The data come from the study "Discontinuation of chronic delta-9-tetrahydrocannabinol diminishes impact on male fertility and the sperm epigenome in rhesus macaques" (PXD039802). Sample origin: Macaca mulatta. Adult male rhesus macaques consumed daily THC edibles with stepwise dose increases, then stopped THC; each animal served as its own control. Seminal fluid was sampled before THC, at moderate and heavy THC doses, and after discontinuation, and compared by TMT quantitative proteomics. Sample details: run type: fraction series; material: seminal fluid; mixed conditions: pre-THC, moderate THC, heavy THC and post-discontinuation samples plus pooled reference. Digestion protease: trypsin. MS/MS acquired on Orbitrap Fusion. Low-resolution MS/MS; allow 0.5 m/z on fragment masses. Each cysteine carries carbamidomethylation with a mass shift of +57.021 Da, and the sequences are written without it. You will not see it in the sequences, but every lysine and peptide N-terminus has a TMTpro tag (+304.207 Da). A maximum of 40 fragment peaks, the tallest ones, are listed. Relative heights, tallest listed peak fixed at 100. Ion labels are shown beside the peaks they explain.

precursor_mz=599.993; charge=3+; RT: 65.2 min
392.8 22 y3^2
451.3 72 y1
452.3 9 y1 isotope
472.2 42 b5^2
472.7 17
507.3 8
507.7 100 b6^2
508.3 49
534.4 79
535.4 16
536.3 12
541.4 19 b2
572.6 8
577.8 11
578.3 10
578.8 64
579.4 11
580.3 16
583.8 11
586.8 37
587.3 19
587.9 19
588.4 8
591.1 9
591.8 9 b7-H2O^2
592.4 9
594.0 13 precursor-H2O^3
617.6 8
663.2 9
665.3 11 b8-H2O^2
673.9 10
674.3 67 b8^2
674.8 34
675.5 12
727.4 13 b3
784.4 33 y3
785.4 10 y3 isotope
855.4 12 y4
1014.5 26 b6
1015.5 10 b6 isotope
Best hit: HVWTDAWM[+15.9949]K
Confidence in the match: confident
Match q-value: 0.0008; Measured neutral mass: 1796.957 Da; Order taken from the database: H1-V2, T4-D5, W7-M8